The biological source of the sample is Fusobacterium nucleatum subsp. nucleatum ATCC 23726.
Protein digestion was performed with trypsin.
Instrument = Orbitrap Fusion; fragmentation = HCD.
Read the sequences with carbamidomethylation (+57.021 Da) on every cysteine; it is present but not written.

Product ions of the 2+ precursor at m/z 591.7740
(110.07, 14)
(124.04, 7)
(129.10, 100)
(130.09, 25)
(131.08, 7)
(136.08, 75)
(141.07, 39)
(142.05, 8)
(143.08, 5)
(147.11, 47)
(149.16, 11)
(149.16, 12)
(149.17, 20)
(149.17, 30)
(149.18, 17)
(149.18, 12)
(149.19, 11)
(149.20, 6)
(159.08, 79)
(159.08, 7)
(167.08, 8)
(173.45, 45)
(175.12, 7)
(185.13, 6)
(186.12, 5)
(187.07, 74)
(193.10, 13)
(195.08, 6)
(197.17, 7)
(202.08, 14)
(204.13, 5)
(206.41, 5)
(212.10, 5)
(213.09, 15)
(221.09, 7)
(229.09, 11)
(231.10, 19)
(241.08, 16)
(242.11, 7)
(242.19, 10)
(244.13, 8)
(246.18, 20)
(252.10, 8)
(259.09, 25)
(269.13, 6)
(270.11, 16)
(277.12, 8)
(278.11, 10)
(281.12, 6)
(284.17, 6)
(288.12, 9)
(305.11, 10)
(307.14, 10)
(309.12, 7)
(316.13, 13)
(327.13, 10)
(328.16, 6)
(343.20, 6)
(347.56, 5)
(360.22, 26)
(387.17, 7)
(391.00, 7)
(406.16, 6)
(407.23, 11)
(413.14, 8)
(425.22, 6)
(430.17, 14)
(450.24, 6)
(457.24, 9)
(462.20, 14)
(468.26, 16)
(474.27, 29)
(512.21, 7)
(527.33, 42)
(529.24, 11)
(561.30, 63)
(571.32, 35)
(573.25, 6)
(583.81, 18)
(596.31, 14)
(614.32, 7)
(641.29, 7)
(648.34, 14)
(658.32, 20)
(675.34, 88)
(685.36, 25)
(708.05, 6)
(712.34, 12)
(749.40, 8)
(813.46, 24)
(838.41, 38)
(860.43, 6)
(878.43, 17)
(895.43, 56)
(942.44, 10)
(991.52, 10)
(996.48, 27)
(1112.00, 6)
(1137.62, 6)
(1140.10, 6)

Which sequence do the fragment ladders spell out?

The uncharged mass of the precursor at m/z 591.7740 (2+) is 1181.533 Da.

y series (read from the C-terminus; start 19.018, water plus a proton):
y1 147.11: +128.09 = K
y2 246.18: +99.07 = V
y3 360.22: +114.04 = N
y4 474.27: +114.05 = N
y5 561.30: +87.03 = S
y6 675.34: +114.04 = N
y7 838.41: +163.07 = Y
y8 895.43: +57.02 = G
y9 996.48: +101.05 = T
What is left from the last y ion to MH+: 186.06 = a gap consistent with W, or A + D, or E + G

We read the b series from the N-terminus, starting from a proton (1.007):
b 187.07: +186.06 = a gap consistent with W, or A + D, or E + G
b 288.12: +101.05 = T

The steps fix [186.06]TGYNSNNVK, where a mass stands for residues that they leave open.

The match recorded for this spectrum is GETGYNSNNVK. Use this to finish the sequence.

- GE: calculated 186.064, observed 186.06
Total: 1181.531 Da calculated, 1181.533 Da from the precursor.

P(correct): 99%
Peak annotations: y(1)-H2O+ = 129.10 | y(6)+ = 675.34 | a(2)+ = 159.08 | imm. Y = 136.08 | b(2)+ = 187.07 | y(5)+ = 561.30 | y(8)+ = 895.43 | y(1)+ = 147.11 | y(7)+ = 838.41 | y(4)+ = 474.27 | y(9)+ = 996.48 | y(3)+ = 360.22 | y(1)-NH3+ = 130.09 | y(6)-NH3+ = 658.32 | y(2)+ = 246.18 | ET internal = 231.10 | b(3)-H2O+ = 270.11 | ET-H2O internal = 213.09 | NSNN internal = 430.17 | NS internal = 202.08 | GY-CO internal = 193.10 | NSN internal = 316.13 | NN internal = 229.09 | b(4)-H2O+ = 327.13 | YN internal = 278.11 | b(3)+ = 288.12 | y(4)-NH3+ = 457.24 | GY internal = 221.09 | NNV internal = 328.16 | y(3)-NH3+ = 343.20